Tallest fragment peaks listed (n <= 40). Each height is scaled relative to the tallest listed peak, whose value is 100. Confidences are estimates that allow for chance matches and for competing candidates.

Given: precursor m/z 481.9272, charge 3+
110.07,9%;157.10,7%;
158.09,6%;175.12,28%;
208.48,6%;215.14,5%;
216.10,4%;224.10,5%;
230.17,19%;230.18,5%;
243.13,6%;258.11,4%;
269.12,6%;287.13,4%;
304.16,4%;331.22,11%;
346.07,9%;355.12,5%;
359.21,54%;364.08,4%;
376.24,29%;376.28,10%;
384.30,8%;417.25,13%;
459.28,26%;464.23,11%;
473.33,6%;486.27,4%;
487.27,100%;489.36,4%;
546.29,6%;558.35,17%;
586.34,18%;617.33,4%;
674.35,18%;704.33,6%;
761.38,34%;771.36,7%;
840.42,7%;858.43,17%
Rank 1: (+229.16)-EQVPSGAELER (almost certain)
PTMs: a TMT 6/10/11-plex tag on the N-terminus; Theoretical neutral mass: 1442.7568 Da; Matched intensity: 74%; Cleavages seen: 10 of 10; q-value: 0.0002; Protein match: LIM domain only protein 7 (LMO7, Q8WWI1); Residues: 1457-1467; Protein's organism: Homo sapiens
Peaks accounted for: 487.27: b2, 359.21: b1, 761.38: y7, 175.12: y1, 459.28: a2, 230.17: whole tag, 586.34: b3, 674.35: y6, 858.43: y8, 558.35: a3, 417.25: y3, 331.22: a1, 840.42: y8-H2O, 158.09: y1-NH3, 243.13: internal-EL, 546.29: y4, 215.14: internal-EL-CO, 287.13: y2-NH3, 216.10: internal-SGA, 617.33: y5, 258.11: internal-GAE, 304.16: y2

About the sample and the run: Species sampled: Homo sapiens. Sample details: run type: fraction series; material: cells; fraction: 1. Digestion was done with trypsin. Setup: Q Exactive HF, HCD.